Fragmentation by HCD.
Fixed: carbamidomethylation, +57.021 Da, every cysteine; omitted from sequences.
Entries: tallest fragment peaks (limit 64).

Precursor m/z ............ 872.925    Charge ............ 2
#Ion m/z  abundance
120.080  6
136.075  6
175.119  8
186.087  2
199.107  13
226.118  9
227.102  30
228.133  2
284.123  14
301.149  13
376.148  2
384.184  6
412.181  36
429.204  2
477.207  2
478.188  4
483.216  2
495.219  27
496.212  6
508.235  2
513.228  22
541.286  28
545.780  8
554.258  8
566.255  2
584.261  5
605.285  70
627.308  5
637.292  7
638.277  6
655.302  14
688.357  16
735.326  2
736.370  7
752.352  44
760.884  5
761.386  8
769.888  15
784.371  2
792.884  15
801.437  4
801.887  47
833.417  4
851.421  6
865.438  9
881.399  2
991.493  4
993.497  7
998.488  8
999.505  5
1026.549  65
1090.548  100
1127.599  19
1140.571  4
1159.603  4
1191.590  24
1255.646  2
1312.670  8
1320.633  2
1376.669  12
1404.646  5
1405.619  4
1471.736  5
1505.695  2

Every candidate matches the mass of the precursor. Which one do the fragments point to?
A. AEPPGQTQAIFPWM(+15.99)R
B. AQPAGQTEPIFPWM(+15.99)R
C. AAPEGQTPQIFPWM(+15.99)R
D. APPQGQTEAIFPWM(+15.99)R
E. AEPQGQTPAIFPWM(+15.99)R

Choice C, AAPEGQTPQIFPWM(+15.99)R.

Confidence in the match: 99%
Assignments: imm(F) (120.08) | y1 (175.12) | internal-GQ (186.09) | internal-TP (199.11) | internal-PQ (226.12) | internal-PE (227.10) | internal-PEG (284.12) | internal-GQTP (384.18) | internal-PEGQ (412.18) | y3 (508.24) | internal-PEGQT (513.23) | y4-64 (541.29) | y8^2 (545.78) | b6 (554.26) | y4 (605.29) | a7 (627.31) | b7-18 (637.29) | b7-17 (638.28) | b7 (655.30) | y5-64 (688.36) | b8-17 (735.33) | b8 (752.35) | y13-64^2 (769.89) | y13-18^2 (792.88) | y6-64 (801.44) | y13^2 (801.89) | y6 (865.44) | b10 (993.50) | y8-64 (1026.55) | y8 (1090.55) | y9-64 (1127.60) | b11 (1140.57) | y9 (1191.59) | y10-64 (1255.65) | y11-64 (1312.67) | y11 (1376.67) | y12 (1505.70)